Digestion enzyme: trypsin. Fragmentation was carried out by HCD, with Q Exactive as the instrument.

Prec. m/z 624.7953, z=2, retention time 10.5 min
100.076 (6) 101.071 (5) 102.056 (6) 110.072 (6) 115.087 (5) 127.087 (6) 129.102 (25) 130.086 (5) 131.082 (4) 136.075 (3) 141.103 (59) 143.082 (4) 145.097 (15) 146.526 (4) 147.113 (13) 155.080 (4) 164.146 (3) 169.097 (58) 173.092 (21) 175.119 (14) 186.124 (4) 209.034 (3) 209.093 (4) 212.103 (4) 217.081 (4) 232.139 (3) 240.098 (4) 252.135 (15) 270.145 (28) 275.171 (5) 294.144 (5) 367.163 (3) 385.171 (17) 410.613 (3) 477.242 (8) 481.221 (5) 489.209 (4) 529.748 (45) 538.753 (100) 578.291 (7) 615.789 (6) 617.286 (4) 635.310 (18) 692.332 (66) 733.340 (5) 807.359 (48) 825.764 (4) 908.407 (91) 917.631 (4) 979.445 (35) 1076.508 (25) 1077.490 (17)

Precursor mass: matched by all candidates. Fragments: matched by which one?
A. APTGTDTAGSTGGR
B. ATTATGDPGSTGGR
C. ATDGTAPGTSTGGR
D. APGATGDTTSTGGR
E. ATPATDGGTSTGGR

E, sequence ATPATDGGTSTGGR. Counting the matched b and y ions gives 6 for A, 6 for B, 8 for C, 5 for D and 12 for E.

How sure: almost certain
Peak annotations: int PA-CO (141.103); a2 (145.097); b2-H2O (155.080); int PA (169.097); b2 (173.092); y1 (175.119); int TD (217.081); y2 (232.139); b3-H2O (252.135); b3 (270.145); int PATD (385.171); y5 (477.242); y11-H2O(2+) (481.221); y12-H2O(2+) (529.748); y12(2+) (538.753); y6 (578.291); parent-H2O(2+) (615.789); y7 (635.310); y8 (692.332); y9 (807.359); y10 (908.407); y11 (979.445)